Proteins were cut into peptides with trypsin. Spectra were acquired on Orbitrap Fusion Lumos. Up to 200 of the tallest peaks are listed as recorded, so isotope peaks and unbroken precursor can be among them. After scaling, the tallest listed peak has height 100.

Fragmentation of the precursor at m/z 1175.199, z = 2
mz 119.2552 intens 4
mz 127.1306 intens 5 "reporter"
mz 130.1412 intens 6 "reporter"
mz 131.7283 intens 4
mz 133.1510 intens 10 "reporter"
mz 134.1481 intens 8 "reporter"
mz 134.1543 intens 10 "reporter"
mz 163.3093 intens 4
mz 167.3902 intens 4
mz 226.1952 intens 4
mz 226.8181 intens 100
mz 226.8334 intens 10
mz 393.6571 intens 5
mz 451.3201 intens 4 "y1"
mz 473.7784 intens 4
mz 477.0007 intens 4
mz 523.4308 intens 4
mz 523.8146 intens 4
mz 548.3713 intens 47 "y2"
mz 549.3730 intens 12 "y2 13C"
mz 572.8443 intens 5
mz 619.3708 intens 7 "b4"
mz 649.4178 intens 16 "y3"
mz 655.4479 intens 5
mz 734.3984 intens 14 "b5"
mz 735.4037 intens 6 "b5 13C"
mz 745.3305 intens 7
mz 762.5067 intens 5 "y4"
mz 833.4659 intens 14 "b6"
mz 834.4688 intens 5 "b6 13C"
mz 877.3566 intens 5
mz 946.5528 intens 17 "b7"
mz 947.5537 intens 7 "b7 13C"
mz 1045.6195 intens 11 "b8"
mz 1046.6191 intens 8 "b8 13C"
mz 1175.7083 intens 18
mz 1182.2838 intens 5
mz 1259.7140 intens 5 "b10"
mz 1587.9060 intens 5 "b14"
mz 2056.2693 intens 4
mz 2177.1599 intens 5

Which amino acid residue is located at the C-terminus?
The residue is lysine (K).

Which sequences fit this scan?
(tmtpro)-SGAVDVIVVDSVAALTPK(tmtpro) (0.99)

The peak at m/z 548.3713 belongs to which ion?
m/z 548.3713 represents y2, namely the last 2 residues (PK), charge 1+.

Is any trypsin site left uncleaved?
Missed cleavages: none.

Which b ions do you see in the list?
b4, b5, b6, b7, b8, b10 and b14.

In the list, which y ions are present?
y1, y2, y3 and y4.